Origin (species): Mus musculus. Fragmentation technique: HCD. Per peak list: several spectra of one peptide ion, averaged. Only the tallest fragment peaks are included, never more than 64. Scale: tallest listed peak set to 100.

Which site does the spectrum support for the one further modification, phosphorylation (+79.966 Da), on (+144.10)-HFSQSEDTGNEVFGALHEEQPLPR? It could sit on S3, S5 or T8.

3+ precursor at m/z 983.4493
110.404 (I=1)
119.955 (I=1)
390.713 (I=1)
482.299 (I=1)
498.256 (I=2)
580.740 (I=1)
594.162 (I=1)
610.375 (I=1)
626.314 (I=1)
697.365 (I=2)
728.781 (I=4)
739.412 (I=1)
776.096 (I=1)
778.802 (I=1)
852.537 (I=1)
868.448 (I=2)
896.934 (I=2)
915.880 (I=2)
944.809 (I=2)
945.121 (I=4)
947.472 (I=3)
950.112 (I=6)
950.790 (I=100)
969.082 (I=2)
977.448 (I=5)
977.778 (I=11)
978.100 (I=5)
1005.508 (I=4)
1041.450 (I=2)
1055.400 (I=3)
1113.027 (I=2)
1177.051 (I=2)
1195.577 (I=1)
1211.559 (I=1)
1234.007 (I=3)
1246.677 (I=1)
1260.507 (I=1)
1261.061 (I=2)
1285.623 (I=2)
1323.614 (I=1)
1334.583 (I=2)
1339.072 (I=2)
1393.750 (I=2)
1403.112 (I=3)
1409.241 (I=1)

(+144.10)-HFS(+79.97)QSEDTGNEVFGALHEEQPLPR, with S3 as the site. Judged by y20^2 at 1113.027 and y21^2 at 1177.051, the fit is to S3 and not to S5. Putting the modification on S3 matches y17^2 at 947.472, b7 at 1055.400 and y21^2 at 1177.051; putting it on T8 does not.

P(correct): 90%
Alternatives: (+144.10)-HFSQS(+79.97)EDTGNEVFGALHEEQPLPR (10%)
Marked peaks (top candidate):
482.299,y4
610.375,y5
739.412,y6
868.448,y7
1005.508,y8
1246.677,y11
1393.750,y12
697.365,y12^2
896.934,y16^2
947.472,y17^2
1113.027,y20^2
1177.051,y21^2
1055.400,b7
728.781,b11^2
915.880,b15^2
1234.007,b20^2
1339.072,b22^2
1211.559,y22-H3PO4^2
498.256,b3-H3PO4
626.314,b4-H3PO4
950.790,parent-H3PO4^3
977.448,parent-H2O^3
977.778,parent-NH3^3
978.100,parent-NH3^3 isotope